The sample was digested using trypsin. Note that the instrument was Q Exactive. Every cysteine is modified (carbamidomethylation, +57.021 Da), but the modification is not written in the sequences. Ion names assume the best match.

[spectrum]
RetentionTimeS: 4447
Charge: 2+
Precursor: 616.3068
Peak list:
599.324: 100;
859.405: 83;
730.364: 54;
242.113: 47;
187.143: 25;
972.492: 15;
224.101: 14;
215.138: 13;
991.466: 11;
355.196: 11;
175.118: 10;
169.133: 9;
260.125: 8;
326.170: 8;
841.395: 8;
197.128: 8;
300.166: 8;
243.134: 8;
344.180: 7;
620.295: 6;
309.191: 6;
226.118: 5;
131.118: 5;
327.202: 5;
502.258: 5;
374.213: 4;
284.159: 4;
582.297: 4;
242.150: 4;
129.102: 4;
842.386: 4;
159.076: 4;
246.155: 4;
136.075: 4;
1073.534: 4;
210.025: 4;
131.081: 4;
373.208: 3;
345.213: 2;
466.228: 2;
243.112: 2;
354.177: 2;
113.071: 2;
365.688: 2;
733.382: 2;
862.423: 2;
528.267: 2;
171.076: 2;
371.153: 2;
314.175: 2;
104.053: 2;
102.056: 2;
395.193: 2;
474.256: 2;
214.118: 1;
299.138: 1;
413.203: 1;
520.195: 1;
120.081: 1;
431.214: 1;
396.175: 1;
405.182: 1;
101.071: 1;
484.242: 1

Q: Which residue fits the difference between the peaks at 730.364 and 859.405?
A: Between the peaks lies a gap of 129.041, matching glutamate (E), for which the residue mass is 129.043.

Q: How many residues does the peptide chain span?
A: It contains 11 residues.

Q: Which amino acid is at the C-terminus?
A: Residue: arginine (R).

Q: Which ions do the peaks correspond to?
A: 101.071 (imm. Q); 102.056 (imm. E); 104.053 (imm. M); 131.081 (a2); 159.076 (b2); 175.118 (y1); 187.143 (int(TI-28)); 197.128 (int(TI-18)); 215.138 (int(TI)); 226.118 (int(PQ)); 242.113 (b3-18); 243.134 (int(IE)); 246.155 (y2); 260.125 (b3); 300.166 (y5^2); 326.170 (int(TIE-18)); 344.180 (int(TIE)); 345.213 (a4); 354.177 (int(PQQ)); 355.196 (b4-18); 365.688 (y6^2); 373.208 (b4); 374.213 (y3); 431.214 (int(STIE)); 484.242 (b5-18); 528.267 (y9-18^2); 582.297 (y5-17); 599.324 (y5); 730.364 (y6); 841.395 (y7-18); 842.386 (y7-17); 859.405 (y7); 972.492 (y8); 1073.534 (y9)

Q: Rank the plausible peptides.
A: ASTIEMPQQAR
ID confidence: very high, 99%

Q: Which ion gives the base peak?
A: At m/z 599.324: y5, corresponding to the last 5 residues (PQQAR), charge 1+.

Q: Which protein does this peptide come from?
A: Phospholamban (PLN, P26678, Homo sapiens), residues 15 to 25; number of other genes with the same peptide: 1.

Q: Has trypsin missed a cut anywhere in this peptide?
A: No.